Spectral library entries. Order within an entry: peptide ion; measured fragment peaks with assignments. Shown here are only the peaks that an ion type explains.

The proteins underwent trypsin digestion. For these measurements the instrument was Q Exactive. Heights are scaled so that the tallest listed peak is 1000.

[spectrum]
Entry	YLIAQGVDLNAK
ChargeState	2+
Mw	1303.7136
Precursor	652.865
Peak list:
* (101.072,57) immonium Q
* (129.103,127) y1-H2O
* (130.086,68) y1-NH3
* (136.076,741) immonium Y
* (147.113,113) y1
* (157.134,56) internal IA-CO
* (185.129,66) internal IA
* (186.088,23) internal QG
* (199.180,42) internal LI-CO
* (200.103,53) internal AQ
* (201.124,23) y2-NH3
* (218.150,77) y2
* (227.176,32) internal LI
* (228.135,25) internal LN
* (229.119,21) internal DL
* (249.160,1000) a2
* (257.125,29) internal AQG
* (272.125,41) internal GVD
* (277.155,753) b2
* (285.156,14) internal QGV
* (299.173,19) internal LNA
* (313.188,55) internal IAQ
* (315.166,71) y3-NH3
* (332.193,217) y3
* (343.162,49) internal DLN
* (370.208,12) internal IAQG
* (385.210,14) internal GVDL
* (390.240,80) b3
* (400.184,16) internal QGVD
* (414.199,11) internal DLNA
* (428.252,42) y4-NH3
* (445.278,255) y4
* (461.277,32) b4
* (543.279,38) y5-NH3
* (560.305,227) y5
* (659.372,85) y6
* (699.362,14) y7-NH3
* (716.395,552) y7
* (826.443,132) y8-H2O
* (827.429,371) y8-NH3
* (844.452,95) y8
* (898.461,26) y9-NH3
* (915.490,694) y9
* (1011.550,16) y10-NH3
* (1028.575,317) y10
Posterior probability: 99%

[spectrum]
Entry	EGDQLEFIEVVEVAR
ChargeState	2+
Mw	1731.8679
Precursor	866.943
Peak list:
* (187.072,73) b2
* (284.088,63) b3-H2O
* (300.156,736) internal EVA
* (301.115,69) internal GDQ
* (328.187,154) internal EVV
* (399.224,539) internal VEVA
* (412.147,130) b4-H2O
* (525.231,93) b5-H2O
* (543.246,67) b5
* (573.337,90) y5
* (672.406,236) y6
* (801.349,63) b7-H2O
* (801.444,454) y7
* (819.353,49) b7
* (914.535,431) y8
* (932.431,57) b8
* (1061.603,1000) y9
* (1172.620,305) y10-H2O
* (1190.634,935) y10
* (1303.728,520) y11
Posterior probability: 99%

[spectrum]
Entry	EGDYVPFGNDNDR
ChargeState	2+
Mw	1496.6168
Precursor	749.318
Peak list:
* (120.081,11) immonium F
* (136.076,166) immonium Y
* (175.119,66) y1
* (284.088,76) b3-H2O
* (302.099,96) b3
* (336.119,24) internal GDY
* (404.189,67) y3
* (437.167,82) a4
* (447.152,16) b4-H2O
* (465.162,29) b4
* (519.211,27) y4
* (673.257,11) y6-NH3
* (690.280,67) y6
* (837.349,59) y7
* (916.392,31) y8-H2O
* (917.380,70) y8-NH3
* (934.403,1000) y8
* (1033.469,60) y9
Posterior probability: 99%

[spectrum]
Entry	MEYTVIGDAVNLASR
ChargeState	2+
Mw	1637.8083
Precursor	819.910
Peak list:
* (104.053,191) immonium M
* (112.087,24) immonium R-NH3
* (136.076,488) immonium Y
* (143.117,37) internal IG-CO
* (159.076,35) internal AS
* (171.112,43) internal IG
* (173.127,30) internal TV-CO
* (175.118,229) y1
* (183.113,56) internal TV-H2O
* (185.129,27) internal LA
* (201.122,178) internal TV
* (233.094,298) a2
* (244.091,55) internal GDA
* (247.106,186) internal YT-H2O
* (261.090,854) b2
* (262.151,30) y2
* (265.117,129) internal YT
* (333.184,44) y3
* (376.149,140) internal EYT-H2O
* (394.161,36) internal EYT
* (424.155,71) b3
* (446.267,42) y4
* (507.188,255) b4-H2O
* (525.195,51) b4
* (560.314,49) y5
* (606.251,50) b5-H2O
* (659.382,67) y6
* (730.420,698) y7
* (845.440,156) y8
* (902.466,1000) y9
* (1015.554,802) y10
* (1114.619,354) y11
* (1215.661,69) y12
Posterior probability: 99%